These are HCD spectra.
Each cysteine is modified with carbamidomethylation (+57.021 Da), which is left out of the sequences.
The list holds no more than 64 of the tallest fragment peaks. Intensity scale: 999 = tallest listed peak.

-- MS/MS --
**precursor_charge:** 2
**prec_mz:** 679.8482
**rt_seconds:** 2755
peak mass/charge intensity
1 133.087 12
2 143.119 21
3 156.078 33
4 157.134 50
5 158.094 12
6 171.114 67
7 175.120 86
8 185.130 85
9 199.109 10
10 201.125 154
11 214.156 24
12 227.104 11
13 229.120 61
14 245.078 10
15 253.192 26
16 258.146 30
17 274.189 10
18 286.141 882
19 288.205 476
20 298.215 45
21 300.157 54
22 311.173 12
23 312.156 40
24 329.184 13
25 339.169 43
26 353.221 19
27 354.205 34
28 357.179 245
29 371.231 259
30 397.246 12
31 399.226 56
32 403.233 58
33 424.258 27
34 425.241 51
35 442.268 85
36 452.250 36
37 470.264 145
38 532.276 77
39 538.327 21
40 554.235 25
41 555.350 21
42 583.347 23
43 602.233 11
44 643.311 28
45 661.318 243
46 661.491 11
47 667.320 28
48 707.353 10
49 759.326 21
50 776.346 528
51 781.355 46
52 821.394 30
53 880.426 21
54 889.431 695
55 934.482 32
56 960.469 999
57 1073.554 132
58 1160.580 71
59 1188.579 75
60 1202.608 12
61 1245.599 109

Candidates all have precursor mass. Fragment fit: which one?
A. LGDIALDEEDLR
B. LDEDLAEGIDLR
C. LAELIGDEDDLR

A. b and y ions matched in the spectrum: 16 for A, 5 for B and 5 for C.

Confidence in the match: 0.99
Marked peaks:
- 143.119: a2
- 157.134: internal IA-CO
- 158.094: y1-NH3
- 171.114: b2
- 175.120: y1
- 185.130: internal IA
- 201.125: internal DI-CO
- 229.120: internal DI
- 245.078: internal DE
- 258.146: a3
- 286.141: b3
- 288.205: y2
- 298.215: internal IAL
- 300.157: internal DIA
- 357.179: internal GDIA
- 371.231: a4
- 399.226: b4
- 403.233: y3
- 442.268: a5
- 452.250: b5-H2O
- 470.264: b5
- 532.276: y4
- 555.350: a6
- 583.347: b6
- 643.311: y5-H2O
- 661.318: y5
- 759.326: y6-NH3
- 776.346: y6
- 889.431: y7
- 960.469: y8
- 1073.554: y9
- 1188.579: y10
- 1245.599: y11
Probable co-eluting peptide: HQSSNLNVPELNSINMSR (3+), giving b5 554.235, b6 667.320, y6 707.353, y7 821.394, b8 880.426, y8 934.482, y10 1160.580